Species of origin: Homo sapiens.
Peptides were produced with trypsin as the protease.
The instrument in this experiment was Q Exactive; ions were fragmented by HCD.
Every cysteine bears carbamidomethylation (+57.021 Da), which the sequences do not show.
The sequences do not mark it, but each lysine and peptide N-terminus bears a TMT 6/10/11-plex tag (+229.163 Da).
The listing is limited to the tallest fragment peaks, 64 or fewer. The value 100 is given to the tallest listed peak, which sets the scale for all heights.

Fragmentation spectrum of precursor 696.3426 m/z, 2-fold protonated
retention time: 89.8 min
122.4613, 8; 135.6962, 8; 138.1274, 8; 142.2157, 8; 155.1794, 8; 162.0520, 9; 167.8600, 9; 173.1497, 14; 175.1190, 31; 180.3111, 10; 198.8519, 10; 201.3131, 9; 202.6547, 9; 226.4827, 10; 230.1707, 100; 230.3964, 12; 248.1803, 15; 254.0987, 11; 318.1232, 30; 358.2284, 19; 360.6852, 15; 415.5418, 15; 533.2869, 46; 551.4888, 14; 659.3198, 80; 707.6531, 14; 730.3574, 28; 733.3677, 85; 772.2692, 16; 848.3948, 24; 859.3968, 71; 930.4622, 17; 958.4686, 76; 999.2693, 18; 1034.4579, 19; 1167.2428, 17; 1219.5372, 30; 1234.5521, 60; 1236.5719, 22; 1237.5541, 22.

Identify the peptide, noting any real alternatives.
QGEDAEVVCR
Certainty: 0.99

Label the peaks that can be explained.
[(230.1707, "whole tag"), (733.3677, "y6"), (659.3198, "b4"), (958.4686, "b7"), (859.3968, "b6"), (533.2869, "y4"), (175.1190, "y1"), (318.1232, "y2-NH3"), (730.3574, "b5"), (848.3948, "y7"), (1034.4579, "y9"), (358.2284, "b1")]